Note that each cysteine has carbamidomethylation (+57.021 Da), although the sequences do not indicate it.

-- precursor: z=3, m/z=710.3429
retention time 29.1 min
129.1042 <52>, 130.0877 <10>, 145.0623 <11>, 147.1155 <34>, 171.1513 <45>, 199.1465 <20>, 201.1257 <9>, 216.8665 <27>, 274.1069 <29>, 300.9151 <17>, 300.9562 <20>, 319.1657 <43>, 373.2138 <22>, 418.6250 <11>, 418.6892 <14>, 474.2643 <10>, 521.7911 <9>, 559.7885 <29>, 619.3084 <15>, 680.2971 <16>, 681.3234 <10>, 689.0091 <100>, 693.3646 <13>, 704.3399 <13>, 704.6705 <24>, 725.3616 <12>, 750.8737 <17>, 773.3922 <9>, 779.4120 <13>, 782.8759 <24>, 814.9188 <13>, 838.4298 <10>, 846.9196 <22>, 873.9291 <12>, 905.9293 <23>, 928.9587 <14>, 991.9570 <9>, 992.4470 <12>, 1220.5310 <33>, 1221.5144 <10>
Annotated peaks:
147.1155,y1 +K
319.1657,y3 +GD
725.3616,y13²⁺
782.8759,y14²⁺ +D
846.9196,y15²⁺ +K
619.3084,y16³⁺ +Y
145.0623,b2 +SG
274.1069,b3 +E
680.2971,b6 +YKD
905.9293,b16²⁺
991.9570,b18²⁺ +GD
129.1042,y1-H2O
130.0877,y1-NH3
693.3646,y13-CH4SO²⁺
750.8737,y14-CH4SO²⁺
689.0091,precursor-CH4SO³⁺
704.3399,precursor-H2O³⁺
704.6705,precursor-NH3³⁺
Leading candidate: SGEYKDIM(+15.99)SQSRPVTDGDK
Estimated confidence: fairly confident
Other candidates: none in contention
PTMs: oxidation on M8
Formula: C87H141N25O35S
Calculated mass: 2127.9743 Da
Share of listed intensity explained: 56%
Cleavages seen: 7 of 18
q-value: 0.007
Taxon: Carnobacterium maltaromaticum

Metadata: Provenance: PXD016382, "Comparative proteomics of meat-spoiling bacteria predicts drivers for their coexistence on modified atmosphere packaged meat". The sample: material: bacterial cells; medium: meat simulation medium; time: exponential growth phase. Cleaved with trypsin. Peptides were fragmented with HCD and the spectra were recorded on Q Exactive HF-X.